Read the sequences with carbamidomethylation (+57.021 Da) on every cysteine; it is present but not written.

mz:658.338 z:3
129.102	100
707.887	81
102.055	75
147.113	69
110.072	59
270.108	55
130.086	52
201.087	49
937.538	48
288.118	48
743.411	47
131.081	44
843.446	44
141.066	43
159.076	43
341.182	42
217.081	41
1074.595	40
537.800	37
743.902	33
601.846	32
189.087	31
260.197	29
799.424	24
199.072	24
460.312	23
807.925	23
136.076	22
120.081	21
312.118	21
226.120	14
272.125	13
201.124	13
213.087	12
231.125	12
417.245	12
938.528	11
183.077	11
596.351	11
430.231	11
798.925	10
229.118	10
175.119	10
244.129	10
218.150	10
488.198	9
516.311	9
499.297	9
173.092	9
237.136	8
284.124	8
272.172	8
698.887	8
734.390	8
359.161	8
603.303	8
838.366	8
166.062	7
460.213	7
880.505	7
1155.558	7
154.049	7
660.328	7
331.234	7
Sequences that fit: {"SEAEAPDKHGSASFVSLLK": "90%"}
Molecular formula: C86H137N23O30; Theoretical neutral mass: 1971.9902 Da; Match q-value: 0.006; Species: Homo sapiens; Precursor neutral mass: 1971.992 Da; Termini: one end was not made by the enzyme; Order not shown by the fragments: S1-E2, E4-A5, P6-V15, S16-L17
Fragment assignments: 147.113 = y1 | 260.197 = y2 | 460.312 = y4 | 743.411 = y14++ | 843.446 = y16++ | 217.081 = b2 | 288.118 = b3 | 488.198 = b5 | 129.102 = y1-H2O | 130.086 = y1-NH3 | 199.072 = b2-H2O | 270.108 = b3-H2O | 189.087 = a2 | 272.125 = internal AEA | 284.124 = internal APD | 341.182 = internal PDK | 102.055 = imm(E) | 110.072 = imm(H) | 120.081 = imm(F)

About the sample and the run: In terms of species, the sample is from Homo sapiens. Sample conditions: run type: fraction series; material: kidney cortex biopsy, pooled; fraction: gel slice 11. The peptides result from digestion with trypsin. Data were collected on Q Exactive HF.